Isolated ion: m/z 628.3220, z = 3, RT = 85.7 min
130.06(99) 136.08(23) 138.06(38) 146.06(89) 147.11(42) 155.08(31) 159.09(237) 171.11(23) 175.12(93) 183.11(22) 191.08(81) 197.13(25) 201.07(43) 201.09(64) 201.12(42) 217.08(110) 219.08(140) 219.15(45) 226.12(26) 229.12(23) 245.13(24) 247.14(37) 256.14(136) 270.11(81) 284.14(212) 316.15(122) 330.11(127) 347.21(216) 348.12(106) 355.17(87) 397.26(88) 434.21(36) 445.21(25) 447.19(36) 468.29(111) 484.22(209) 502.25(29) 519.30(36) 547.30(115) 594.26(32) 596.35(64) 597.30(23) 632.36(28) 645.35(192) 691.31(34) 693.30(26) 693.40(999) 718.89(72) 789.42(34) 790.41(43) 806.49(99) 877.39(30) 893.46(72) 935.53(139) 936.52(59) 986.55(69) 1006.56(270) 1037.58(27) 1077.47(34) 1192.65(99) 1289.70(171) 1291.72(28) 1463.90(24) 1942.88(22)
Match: MSEVFPWAEIPQAHLK
How sure: 99%
PTMs: none
Chemical formula: C88H131N21O23S
Precursor error: -0.3 ppm
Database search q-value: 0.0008
Protein: Crotonyl-CoA reductase (Pden_3873, A1B8U5)
Protein positions: 380-395
Peptide ends: one end was not made by the enzyme
Stretches of unproven order: M1-S2, H14-L15
Matched peaks:
130.06(99) [unassigned] 136.08(23) [unassigned] 138.06(38) [unassigned] 146.06(89) [unassigned] 147.11(42) [y_1] 155.08(31) [unassigned] 159.09(237) [immonium W] 171.11(23) [unassigned] 175.12(93) [unassigned] 183.11(22) [unassigned] 191.08(81) [a_2] 197.13(25) [unassigned] 201.07(43) [b_2-18] 201.09(64) [int. AE] 201.12(42) [int. EV-28] 217.08(110) [int. SE] 219.08(140) [b_2] 219.15(45) [int. VF-28] 226.12(26) [int. PQ] 229.12(23) [int. EV] 245.13(24) [unassigned] 247.14(37) [int. VF] 256.14(136) [int. PW-28] 270.11(81) [unassigned] 284.14(212) [int. PW] 316.15(122) [int. SEV] 330.11(127) [b_3-18] 347.21(216) [y_6^2+] 348.12(106) [b_3] 355.17(87) [int. PWA] 397.26(88) [y_3] 434.21(36) [int. PQAH] 445.21(25) [unassigned] 447.19(36) [b_4] 468.29(111) [y_4] 484.22(209) [int. PWAE] 502.25(29) [int. FPWA] 519.30(36) [unassigned] 547.30(115) [int. PQAHL] 594.26(32) [b_5] 596.35(64) [y_5] 597.30(23) [int. PWAEI] 632.36(28) [unassigned] 645.35(192) [y_11^2+] 691.31(34) [b_6] 693.30(26) [unassigned] 693.40(999) [y_6] 718.89(72) [y_12^2+] 789.42(34) [unassigned] 790.41(43) [unassigned] 806.49(99) [y_7] 877.39(30) [b_7] 893.46(72) [unassigned] 935.53(139) [y_8] 936.52(59) [unassigned] 986.55(69) [unassigned] 1006.56(270) [y_9] 1037.58(27) [unassigned] 1077.47(34) [b_9] 1192.65(99) [y_10] 1289.70(171) [y_11] 1291.72(28) [unassigned] 1463.90(24) [unassigned] 1942.88(22) [unassigned]

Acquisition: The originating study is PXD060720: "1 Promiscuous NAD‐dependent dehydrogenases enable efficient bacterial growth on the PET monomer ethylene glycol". The sample analysed here came from Paracoccus denitrificans SD1. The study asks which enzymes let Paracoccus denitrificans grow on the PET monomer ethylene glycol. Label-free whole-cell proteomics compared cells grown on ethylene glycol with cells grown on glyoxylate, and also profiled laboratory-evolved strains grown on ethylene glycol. Sample details: material: cells. enzyme=trypsin. Peptides were fragmented with HCD and the spectra were recorded on Orbitrap Exploris 480.